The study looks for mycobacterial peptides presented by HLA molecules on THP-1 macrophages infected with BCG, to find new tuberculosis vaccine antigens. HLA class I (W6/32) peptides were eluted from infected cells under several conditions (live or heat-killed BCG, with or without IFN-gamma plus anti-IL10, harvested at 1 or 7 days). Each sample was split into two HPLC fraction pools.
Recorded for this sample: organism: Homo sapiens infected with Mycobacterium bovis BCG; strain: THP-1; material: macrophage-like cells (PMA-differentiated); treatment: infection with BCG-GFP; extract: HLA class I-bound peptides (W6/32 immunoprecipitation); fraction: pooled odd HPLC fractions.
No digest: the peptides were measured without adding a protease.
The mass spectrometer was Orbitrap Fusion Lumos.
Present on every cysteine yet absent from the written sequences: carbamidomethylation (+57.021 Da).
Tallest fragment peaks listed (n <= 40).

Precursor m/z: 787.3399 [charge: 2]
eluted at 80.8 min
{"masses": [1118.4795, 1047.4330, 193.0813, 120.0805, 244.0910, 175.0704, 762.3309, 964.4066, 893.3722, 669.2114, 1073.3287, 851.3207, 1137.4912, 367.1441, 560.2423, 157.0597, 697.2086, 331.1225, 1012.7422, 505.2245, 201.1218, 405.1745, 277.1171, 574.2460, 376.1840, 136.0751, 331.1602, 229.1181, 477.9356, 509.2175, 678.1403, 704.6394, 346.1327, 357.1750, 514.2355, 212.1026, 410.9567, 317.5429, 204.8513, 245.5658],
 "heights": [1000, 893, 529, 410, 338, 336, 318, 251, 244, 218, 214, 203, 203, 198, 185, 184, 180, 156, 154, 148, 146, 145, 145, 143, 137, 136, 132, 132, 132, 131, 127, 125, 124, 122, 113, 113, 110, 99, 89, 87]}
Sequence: LDFEQEMATAASSSS (prob. 0.99)
Chemical formula: C64H100N16O28S; Calculated mass: 1572.6614 Da; Mass error: +2.5 ppm; Matched intensity: 60%; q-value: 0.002; Measured neutral mass: 1572.665 Da; Residues whose order the peaks leave open: L1-D2, Q5-E6
Annotation: y2 193.08 | y4 367.14 | y6 509.22 | b2 229.12 | b3 376.18 | b4 505.22 | b6 762.33 | b7 893.37 | b8 964.41 | y2-H2O 175.07 | b9-H2O 1047.43 | b10-H2O 1118.48 | a2 201.12 | internal FE 277.12 | internal TAAS 331.16 | internal FEQ 405.17 | imm(F) 120.08